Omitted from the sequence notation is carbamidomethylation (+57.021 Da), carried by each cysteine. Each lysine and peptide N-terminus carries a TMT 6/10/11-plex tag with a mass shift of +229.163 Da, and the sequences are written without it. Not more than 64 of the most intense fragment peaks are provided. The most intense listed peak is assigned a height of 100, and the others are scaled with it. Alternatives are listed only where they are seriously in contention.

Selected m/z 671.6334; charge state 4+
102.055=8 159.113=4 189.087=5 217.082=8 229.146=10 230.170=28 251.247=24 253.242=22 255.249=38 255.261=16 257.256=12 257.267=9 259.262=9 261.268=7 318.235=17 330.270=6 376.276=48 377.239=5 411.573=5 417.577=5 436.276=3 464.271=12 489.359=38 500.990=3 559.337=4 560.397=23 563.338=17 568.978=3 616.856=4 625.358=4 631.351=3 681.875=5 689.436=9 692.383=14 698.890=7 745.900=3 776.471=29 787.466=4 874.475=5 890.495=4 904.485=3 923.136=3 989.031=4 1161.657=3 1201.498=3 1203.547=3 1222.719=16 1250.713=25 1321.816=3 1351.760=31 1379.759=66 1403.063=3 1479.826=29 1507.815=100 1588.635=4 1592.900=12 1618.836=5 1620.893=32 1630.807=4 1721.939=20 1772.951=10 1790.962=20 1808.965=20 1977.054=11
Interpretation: FSVESNKEQLTSVSEALK (99%)
Mods: only the fixed ones | Share of listed intensity explained: 71% | Bonds covered: 15 of 17 | Residues the ladder does not order: S5-K7
Peak assignments:
102.055	E immonium
189.087	internal-TS
217.082	internal-ES
230.170	intact tag
376.276	y1+
377.239	b1+
436.276	a2+
464.271	b2+
489.359	y2+
559.337	internal-SNK
560.397	y3+
563.338	b3+
616.856	b7-H2O++
681.875	b8-NH3++
689.436	y4+
692.383	b4+
745.900	b9-NH3++
776.471	y5+
989.031	b14-H2O++
1222.719	a7+
1250.713	b7+
1351.760	a8+
1379.759	b8+
1479.826	a9+
1507.815	b9+
1592.900	a10+
1620.893	b10+
1721.939	b11+
1790.962	b12-H2O+
1808.965	b12+
1977.054	b14-H2O+

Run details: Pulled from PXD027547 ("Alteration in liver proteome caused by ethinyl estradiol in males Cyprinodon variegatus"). Sample: Cyprinodon variegatus. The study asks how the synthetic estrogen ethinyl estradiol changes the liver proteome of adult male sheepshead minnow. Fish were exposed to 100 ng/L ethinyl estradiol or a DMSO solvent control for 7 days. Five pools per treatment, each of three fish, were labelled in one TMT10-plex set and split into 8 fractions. Sample details: run type: fraction series; material: liver; sex: male; TMT mix: 5 ethinyl estradiol 100 ng/L pools and 5 solvent control (DMSO) pools; time: 7 days exposure. The sample was digested using trypsin. The mass spectrometer used for acquisition was LTQ Orbitrap Elite.